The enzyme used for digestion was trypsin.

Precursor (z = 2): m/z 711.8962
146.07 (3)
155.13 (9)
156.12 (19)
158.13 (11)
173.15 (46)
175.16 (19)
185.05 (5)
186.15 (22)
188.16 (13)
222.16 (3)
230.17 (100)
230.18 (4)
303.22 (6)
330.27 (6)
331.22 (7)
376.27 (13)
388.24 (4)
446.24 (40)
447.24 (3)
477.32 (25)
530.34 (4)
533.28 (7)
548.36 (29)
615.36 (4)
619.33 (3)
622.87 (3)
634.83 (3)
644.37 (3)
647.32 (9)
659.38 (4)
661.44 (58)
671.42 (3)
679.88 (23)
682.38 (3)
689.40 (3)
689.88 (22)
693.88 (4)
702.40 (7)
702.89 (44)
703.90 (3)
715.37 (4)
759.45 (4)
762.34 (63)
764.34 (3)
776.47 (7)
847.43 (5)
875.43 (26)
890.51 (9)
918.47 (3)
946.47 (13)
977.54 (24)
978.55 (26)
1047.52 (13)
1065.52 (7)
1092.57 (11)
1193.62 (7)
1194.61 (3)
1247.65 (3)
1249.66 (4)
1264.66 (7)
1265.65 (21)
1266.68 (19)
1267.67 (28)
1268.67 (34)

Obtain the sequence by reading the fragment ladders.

The 2+ precursor ion, m/z 711.8962, has neutral mass 1421.778 Da.

y ions, from the C-terminus, starting at water plus a proton (19.018):
y1 376.27: +357.25 = K(+229.16)
y2 477.32: +101.05 = T
y3 548.36: +71.04 = A
y4 661.44: +113.08 = L/I
y5 776.47: +115.03 = D
y6 890.51: +114.04 = N
y7 977.54: +87.03 = S
y8 1092.57: +115.03 = D
From the end of the y ladder to the whole peptide (MH+): 330.22 = T with the terminal +229.16

b ladder, starting at 1.007 for a proton, read from the N-terminus:
b1 331.22: +330.21 = T with the terminal +229.16
b2 446.24: +115.02 = D
b3 533.28: +87.04 = S
b4 647.32: +114.04 = N
b5 762.34: +115.02 = D
b6 875.43: +113.09 = L/I
b7 946.47: +71.04 = A
b8 1047.52: +101.05 = T
How far from the last b ion to MH+ minus water? 357.25 = K(+229.16)

The matched peptide reads [TMT6plex]-TDSNDLATK[TMT6plex] and has a calculated mass of 1421.777 Da. Telling L from I takes more than these masses.

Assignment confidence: almost certain
Assigned peaks: whole tag at 230.17 | b5 at 762.34 | y4 at 661.44 | p-H2O++ at 702.89 | b2 at 446.24 | y3 at 548.36 | b6 at 875.43 | y7 isotope at 978.55 | y2 at 477.32 | y7 at 977.54 | b7 at 946.47 | y1 at 376.27 | b8 at 1047.52 | y8 at 1092.57 | y6 at 890.51 | b4 at 647.32 | b3 at 533.28 | y5 at 776.47 | b1 at 331.22 | a1 at 303.22 | a6 at 847.43 | y3-H2O at 530.34 | a4 at 619.33 | a7 at 918.47